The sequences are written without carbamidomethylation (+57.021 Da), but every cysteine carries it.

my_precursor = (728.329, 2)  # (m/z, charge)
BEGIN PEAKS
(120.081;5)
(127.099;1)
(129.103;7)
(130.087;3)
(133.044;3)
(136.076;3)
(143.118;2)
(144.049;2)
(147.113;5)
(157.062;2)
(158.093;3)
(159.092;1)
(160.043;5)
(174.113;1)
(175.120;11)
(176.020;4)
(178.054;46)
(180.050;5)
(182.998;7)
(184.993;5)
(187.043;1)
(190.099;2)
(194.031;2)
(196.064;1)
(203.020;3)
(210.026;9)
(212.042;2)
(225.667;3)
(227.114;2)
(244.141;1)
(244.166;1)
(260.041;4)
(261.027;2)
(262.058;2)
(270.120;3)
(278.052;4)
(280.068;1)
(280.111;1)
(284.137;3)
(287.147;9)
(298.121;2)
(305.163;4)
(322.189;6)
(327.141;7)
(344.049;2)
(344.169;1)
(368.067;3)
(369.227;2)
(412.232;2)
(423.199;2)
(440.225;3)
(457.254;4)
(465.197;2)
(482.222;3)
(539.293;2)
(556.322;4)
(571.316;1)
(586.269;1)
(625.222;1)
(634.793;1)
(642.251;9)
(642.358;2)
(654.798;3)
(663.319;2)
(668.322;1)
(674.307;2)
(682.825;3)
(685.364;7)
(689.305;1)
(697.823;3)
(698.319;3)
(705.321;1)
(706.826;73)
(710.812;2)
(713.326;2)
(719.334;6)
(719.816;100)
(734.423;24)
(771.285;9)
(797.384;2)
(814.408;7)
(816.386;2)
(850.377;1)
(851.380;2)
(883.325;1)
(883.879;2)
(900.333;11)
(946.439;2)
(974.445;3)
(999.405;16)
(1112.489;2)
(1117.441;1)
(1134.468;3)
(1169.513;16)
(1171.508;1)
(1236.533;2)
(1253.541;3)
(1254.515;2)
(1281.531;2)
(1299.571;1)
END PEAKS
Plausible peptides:
- (+43.01)-SRGIVEECCFR (0.85)
Chemical formula: C58H94N20O20S2
Theoretical neutral mass: 1454.6395 Da
Share of listed intensity explained: 46%
From protein: Insulin-like growth factor 2 (IGF2, P01344)
Species: Homo sapiens
Observed mass: 1454.643 Da
Order not shown by the fragments: S1-R2
Fragment assignments: 120.081 = immonium F, 133.044 = immonium C(cam), 158.093 = y1-17, 175.120 = y1, 270.120 = b2-17, 287.147 = b2, 305.163 = y2-17, 322.189 = y2, 327.141 = b3-17, 344.169 = b3, 440.225 = b4-17, 457.254 = b4, 465.197 = y3-17, 482.222 = y3, 539.293 = b5-17, 556.322 = b5, 625.222 = y4-17, 642.251 = y4, 654.798 = y10-17^2+, 685.364 = b6, 719.816 = parent-17^2+, 797.384 = b7-17, 814.408 = b7, 900.333 = y6, 946.439 = a8, 974.445 = b8, 999.405 = y7, 1112.489 = y8, 1117.441 = b9-17, 1134.468 = b9, 1169.513 = y9, 1253.541 = a10, 1281.531 = b10

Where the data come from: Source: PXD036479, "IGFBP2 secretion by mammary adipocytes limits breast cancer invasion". This one is from Homo sapiens. Sample details: material: conditioned medium; extract: GFP-trap immunoprecipitation after DTBP cross-linking. Digest: trypsin. The peptide ions were fragmented by HCD; the mass spectrometer was Q Exactive HF.